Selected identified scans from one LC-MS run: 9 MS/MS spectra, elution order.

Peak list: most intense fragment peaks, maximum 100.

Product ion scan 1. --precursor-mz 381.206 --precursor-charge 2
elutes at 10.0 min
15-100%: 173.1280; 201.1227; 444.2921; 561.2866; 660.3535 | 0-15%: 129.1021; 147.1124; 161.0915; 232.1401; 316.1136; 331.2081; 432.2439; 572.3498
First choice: TVEDAVK
Confidence: highly likely, 85%
PTMs: none
Elemental formula: C32H56N8O13
Protein match: Integration host factor subunit beta (ihfB, P0A6Y3)
Ions assigned:
ion	m/z
y1	147.1124
y4	432.2439
y5	561.2866
y6	660.3535
b2	201.1227
y1-H2O	129.1021
a2	173.1280
EDA internal	316.1136

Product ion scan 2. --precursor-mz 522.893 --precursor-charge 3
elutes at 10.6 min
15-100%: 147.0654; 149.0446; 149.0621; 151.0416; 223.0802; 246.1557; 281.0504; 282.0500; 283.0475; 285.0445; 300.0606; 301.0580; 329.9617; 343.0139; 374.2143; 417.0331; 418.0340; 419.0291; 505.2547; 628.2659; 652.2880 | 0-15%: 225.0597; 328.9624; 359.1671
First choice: SRDPGDSAEM[Oxidation]MQAR
Confidence: highly likely, 85%
PTMs: oxidation on M10
Elemental formula: C59H99N21O25S2
Protein match: 23S rRNA (guanine(745)-N(1))-methyltransferase (rlmA, P36999)
Ions assigned:
ion	m/z
y2	246.1557
y3	374.2143
y4	505.2547
y5	652.2880
b3	359.1671
b6	628.2659

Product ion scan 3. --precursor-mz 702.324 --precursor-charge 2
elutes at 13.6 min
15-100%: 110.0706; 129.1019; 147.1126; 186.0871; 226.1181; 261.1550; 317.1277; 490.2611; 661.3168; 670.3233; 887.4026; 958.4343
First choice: ANM[Oxidation]LAHMETQNK
Confidence: almost certain, 98%
PTMs: oxidation on M3
Elemental formula: C56H94N18O20S2
Protein match: Periplasmic chaperone Spy (spy, Q8XDZ4)
Ions assigned:
ion	m/z
y1	147.1126
y2	261.1550
y4	490.2611
y7	887.4026
y8	958.4343
b2	186.0871
y1-H2O	129.1019
prec-CH4SO++	670.3233
immonium H	110.0706

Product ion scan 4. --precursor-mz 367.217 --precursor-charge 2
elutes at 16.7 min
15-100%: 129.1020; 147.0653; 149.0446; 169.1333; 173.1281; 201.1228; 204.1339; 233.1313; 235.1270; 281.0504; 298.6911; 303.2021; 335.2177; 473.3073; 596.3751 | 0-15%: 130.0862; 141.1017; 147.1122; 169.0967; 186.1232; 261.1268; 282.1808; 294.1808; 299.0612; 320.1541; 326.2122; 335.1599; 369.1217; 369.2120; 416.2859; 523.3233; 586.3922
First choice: M[Oxidation]IGLVGK
Confidence: almost certain, 99%
PTMs: oxidation on M1
Elemental formula: C32H60N8O9S
Protein match: Large ribosomal subunit protein uL3 (rplC, P60440)
Ions assigned:
ion	m/z
y1	147.1122
y2	204.1339
y3	303.2021
y4	416.2859
y5	473.3073
y6	586.3922
b2	261.1268
y1-H2O	129.1020
y1-NH3	130.0862
y2-H2O	186.1232
b6-CH4SO	523.3233
a2	233.1313
prec-CH4SO++	335.2177

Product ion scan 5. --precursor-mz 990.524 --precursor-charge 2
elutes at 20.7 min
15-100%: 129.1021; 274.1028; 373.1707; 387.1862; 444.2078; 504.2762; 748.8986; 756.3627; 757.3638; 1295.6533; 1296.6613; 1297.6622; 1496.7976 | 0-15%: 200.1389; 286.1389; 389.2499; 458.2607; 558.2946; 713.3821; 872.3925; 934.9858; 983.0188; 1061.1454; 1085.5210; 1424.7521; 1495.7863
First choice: ISGEVAKPLTLDHDDLTR
Confidence: highly likely, 90%
PTMs: none
Elemental formula: C85H142N24O30
Protein match: Protein-methionine-sulfoxide reductase catalytic subunit MsrP (msrP, Q8XB74)
Ions assigned:
ion	m/z
y3	389.2499
y4	504.2762
y6	756.3627
y9	1085.5210
y11	1295.6533
b4	387.1862

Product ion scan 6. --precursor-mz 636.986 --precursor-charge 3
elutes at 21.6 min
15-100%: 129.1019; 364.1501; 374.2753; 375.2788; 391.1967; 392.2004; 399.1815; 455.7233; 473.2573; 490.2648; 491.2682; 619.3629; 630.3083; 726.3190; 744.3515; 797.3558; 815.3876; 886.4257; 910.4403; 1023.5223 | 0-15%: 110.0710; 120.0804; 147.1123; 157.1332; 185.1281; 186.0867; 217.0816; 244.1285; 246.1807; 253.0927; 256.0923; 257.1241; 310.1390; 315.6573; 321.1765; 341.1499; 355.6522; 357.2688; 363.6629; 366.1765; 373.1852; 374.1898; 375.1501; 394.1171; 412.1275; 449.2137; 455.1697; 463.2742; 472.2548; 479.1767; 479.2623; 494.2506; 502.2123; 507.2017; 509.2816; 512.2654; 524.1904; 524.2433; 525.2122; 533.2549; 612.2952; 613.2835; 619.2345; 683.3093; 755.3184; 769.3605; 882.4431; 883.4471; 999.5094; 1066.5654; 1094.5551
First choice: RYEYNALLAANPPDSSK
Confidence: almost certain, 99%
PTMs: none
Elemental formula: C84H129N23O28
Protein match: Signaling pathway modulator ZraP (zraP, P0AAB0)
Ions assigned:
ion	m/z
y1	147.1123
y3	321.1765
y5	533.2549
y6	630.3083
y6++	315.6573
y7	744.3515
y8	815.3876
y9	886.4257
y10	999.5094
b3	449.2137
b5	726.3190
b5++	363.6629
b6	797.3558
b6++	399.1815
b7	910.4403
b7++	455.7233
b8	1023.5223
b8++	512.2654
b9	1094.5551
y1-H2O	129.1019
y6-H2O	612.2952
y6-NH3	613.2835
a6	769.3605
a7	882.4431
a9	1066.5654
AL-CO internal	157.1332
AL internal	185.1281
NA internal	186.0867
AAN internal	257.1241
PPD internal	310.1390
a7 isotope	883.4471

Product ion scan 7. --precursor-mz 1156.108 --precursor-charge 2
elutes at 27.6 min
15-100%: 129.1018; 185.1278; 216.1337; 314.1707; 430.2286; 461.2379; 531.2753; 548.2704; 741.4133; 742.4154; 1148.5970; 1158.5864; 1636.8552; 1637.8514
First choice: ALEFSKPAAWQNNLPLTPADK
Confidence: highly likely, 90%
PTMs: none
Elemental formula: C106H163N27O31
Protein match: Protein-methionine-sulfoxide reductase catalytic subunit MsrP (msrP, Q8XB74)
Ions assigned:
ion	m/z
y4	430.2286
y5	531.2753
y7	741.4133
b2	185.1278
b3	314.1707
b4	461.2379
b5	548.2704
y1-H2O	129.1018
SK internal	216.1337

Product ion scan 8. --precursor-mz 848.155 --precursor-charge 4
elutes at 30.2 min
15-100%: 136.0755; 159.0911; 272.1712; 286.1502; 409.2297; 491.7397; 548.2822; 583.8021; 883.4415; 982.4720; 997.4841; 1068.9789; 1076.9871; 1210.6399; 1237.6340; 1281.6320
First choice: ERPPTTWNLAAPDEYGFYANVNPYVDHPR
Confidence: highly likely, 90%
PTMs: none
Elemental formula: C155H217N41O46
Protein match: Protein-methionine-sulfoxide reductase catalytic subunit MsrP (msrP, P76342)
Ions assigned:
ion	m/z
y2	272.1712
y3	409.2297
y7	883.4415
y8	997.4841
y11	1281.6320
y18++	1076.9871
b2	286.1502
b8	982.4720
b8++	491.7397
b9++	548.2822
b10++	583.8021
b11	1237.6340
immonium Y	136.0755
immonium W	159.0911

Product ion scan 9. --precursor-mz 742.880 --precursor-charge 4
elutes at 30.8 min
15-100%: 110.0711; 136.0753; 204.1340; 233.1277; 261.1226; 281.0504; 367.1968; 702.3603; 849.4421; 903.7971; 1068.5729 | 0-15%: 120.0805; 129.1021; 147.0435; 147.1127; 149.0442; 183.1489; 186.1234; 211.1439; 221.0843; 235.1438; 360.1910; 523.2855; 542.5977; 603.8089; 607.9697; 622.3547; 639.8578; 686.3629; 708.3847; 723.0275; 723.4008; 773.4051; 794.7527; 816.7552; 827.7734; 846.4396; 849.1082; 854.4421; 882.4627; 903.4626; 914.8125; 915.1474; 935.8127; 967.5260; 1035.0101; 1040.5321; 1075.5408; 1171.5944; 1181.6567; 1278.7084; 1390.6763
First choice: YPYVEGLRLDEAM[Oxidation]HPLTLMTVGVYGK
Confidence: almost certain, 99%
PTMs: oxidation on M13
Elemental formula: C135H210N32O39S2
Protein match: Protein-methionine-sulfoxide reductase catalytic subunit MsrP (msrP, Q8XB74)
Ions assigned:
ion	m/z
y1	147.1127
y2	204.1340
y3	367.1968
y5	523.2855
y6	622.3547
y7	723.4008
y8	854.4421
y9	967.5260
y10	1068.5729
y11	1181.6567
y12	1278.7084
y12++	639.8578
y13++	708.3847
y23+++	849.1082
y24+++	903.4626
y25+++	935.8127
b2	261.1226
b10++	603.8089
y1-H2O	129.1021
y2-H2O	186.1234
a2	233.1277
PL-CO internal	183.1489
PL internal	211.1439
PYV internal	360.1910
immonium H	110.0711
immonium Y	136.0753
y23+++ isotope	849.4421
y24+++ isotope	903.7971

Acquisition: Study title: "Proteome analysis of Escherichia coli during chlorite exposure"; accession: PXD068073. Sampled organism(s): Escherichia coli. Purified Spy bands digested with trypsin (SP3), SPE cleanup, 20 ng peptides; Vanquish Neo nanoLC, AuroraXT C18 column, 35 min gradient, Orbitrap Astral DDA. Enzyme used for proteolysis: trypsin. Instrument for these spectra: Orbitrap Astral.